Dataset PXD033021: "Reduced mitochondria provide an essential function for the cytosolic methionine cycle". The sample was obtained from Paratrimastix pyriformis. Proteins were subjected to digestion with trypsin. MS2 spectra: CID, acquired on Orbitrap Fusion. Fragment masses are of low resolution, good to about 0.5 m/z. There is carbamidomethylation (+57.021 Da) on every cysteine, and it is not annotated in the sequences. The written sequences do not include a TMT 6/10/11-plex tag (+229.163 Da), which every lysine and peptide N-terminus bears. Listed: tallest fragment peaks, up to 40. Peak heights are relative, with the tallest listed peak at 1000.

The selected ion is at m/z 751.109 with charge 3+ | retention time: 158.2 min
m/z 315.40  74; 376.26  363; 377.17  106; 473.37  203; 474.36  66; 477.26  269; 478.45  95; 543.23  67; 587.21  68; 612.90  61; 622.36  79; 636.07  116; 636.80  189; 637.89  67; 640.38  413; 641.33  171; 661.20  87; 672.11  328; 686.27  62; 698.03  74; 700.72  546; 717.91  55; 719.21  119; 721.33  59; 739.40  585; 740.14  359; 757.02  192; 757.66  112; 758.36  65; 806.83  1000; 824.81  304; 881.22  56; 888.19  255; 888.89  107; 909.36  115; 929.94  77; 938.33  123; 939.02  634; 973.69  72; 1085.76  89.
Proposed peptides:
#1 SVLTNDIIWAGIVYTK: 90%
Modifications: only the fixed ones; Cleavages seen: 8 of 15; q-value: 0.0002; Source protein: ceramide glucosyltransferase (PAPYR_4873, A0ABQ8UJB9); Organism: Paratrimastix pyriformis; Order not shown by the fragments: S1-I8
Fragment assignments:
m/z 315.40  74 "n/a"; 376.26  363 "y1"; 377.17  106 "y1 isotope"; 473.37  203 "n/a"; 474.36  66 "n/a"; 477.26  269 "y2"; 478.45  95 "y2 isotope"; 543.23  67 "b8^2+"; 587.21  68 "n/a"; 612.90  61 "n/a"; 622.36  79 "y3-H2O"; 636.07  116 "n/a"; 636.80  189 "b9^2+"; 637.89  67 "n/a"; 640.38  413 "y3"; 641.33  171 "y3 isotope"; 661.20  87 "n/a"; 672.11  328 "b10^2+"; 686.27  62 "n/a"; 698.03  74 "n/a"; 700.72  546 "b11^2+"; 717.91  55 "n/a"; 719.21  119 "n/a"; 721.33  59 "y4-H2O"; 739.40  585 "y4"; 740.14  359 "n/a"; 757.02  192 "b12^2+"; 757.66  112 "n/a"; 758.36  65 "n/a"; 806.83  1000 "b13^2+"; 824.81  304 "n/a"; 881.22  56 "n/a"; 888.19  255 "b14^2+"; 888.89  107 "n/a"; 909.36  115 "n/a"; 929.94  77 "n/a"; 938.33  123 "n/a"; 939.02  634 "b15^2+"; 973.69  72 "n/a"; 1085.76  89 "b8".